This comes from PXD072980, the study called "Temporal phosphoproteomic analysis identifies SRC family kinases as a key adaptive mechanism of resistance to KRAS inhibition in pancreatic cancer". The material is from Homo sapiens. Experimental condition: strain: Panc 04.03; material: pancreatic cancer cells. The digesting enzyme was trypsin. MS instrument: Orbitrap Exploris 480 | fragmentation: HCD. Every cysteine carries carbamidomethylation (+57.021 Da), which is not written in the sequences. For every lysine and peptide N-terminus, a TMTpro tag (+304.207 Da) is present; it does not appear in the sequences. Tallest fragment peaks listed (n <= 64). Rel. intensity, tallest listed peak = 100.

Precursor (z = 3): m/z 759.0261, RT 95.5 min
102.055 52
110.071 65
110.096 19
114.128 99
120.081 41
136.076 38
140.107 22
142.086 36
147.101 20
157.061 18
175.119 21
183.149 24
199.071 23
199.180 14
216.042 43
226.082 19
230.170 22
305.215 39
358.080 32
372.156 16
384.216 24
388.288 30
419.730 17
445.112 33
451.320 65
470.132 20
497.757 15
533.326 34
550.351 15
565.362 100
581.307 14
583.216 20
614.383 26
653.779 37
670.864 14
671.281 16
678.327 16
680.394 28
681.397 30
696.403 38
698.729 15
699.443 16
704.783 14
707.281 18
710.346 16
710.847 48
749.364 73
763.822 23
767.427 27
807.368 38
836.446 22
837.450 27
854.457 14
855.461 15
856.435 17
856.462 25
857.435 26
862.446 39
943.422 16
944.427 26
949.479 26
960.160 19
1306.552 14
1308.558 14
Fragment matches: 451.320 is y1+ +K; 565.362 is y3+ +GG; 696.403 is y4+ +M; 856.435 is y5+ +C; 749.364 is b4+; 862.446 is b5+ +L; 949.479 is b6+ +S; 1306.552 is b8+ +NY(+79.97); 445.112 is int(SNY(+79.97)); 102.055 is imm. E; 136.076 is imm. Y; 216.042 is imm. Y(ph); 305.215 is intact tag
Likeliest peptide: GEEELSNY(+79.97)ICMGGK [0.99]
Modifications: phosphorylation on Y8
Elemental formula: C81[13C]14H154N19[15N]4O34PS2
Calculated monoisotopic mass: 2274.0559 Da
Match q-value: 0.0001
Protein match: Insulin receptor substrate 1 (IRS1, P35568)
Taxon: Homo sapiens
Order taken from the database: G1-E4, N7-Y8